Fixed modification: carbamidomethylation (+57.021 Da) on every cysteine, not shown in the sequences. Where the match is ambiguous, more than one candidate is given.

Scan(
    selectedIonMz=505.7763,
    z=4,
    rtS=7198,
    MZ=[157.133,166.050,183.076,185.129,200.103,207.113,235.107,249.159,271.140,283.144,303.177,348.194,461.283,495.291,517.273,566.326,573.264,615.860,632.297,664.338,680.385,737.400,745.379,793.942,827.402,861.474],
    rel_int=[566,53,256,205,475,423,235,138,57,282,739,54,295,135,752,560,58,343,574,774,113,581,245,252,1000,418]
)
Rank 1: AQAYINEVAAKGETIASRK
Match confidence: high, 99%
Could also be: none
Calculated mass: 2019.0749 Da | Precursor error: +0.6 ppm | Intensity explained: 59% | Cleavages seen: 10 of 18 | Taxon: Pseudomonas putida | Observed mass: 2019.076 Da | Residues whose order the peaks leave open: A1-Q2, G12-I15, A16-K19
What each peak is:
- 157.133: internal IA-CO
- 183.076: b2-NH3
- 185.129: internal IA
- 200.103: b2
- 207.113: internal AY-CO
- 235.107: internal AY
- 271.140: b3
- 461.283: y4
- 495.291: y9++
- 566.326: y11++
- 615.860: y12++
- 664.338: b13-H2O++
- 680.385: y13++
- 737.400: y14++
- 793.942: y15++
- 861.474: y8

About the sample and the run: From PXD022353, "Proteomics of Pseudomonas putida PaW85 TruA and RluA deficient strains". This one is from Pseudomonas putida KT2440. Enzyme: trypsin. Recorded on LTQ Orbitrap XL.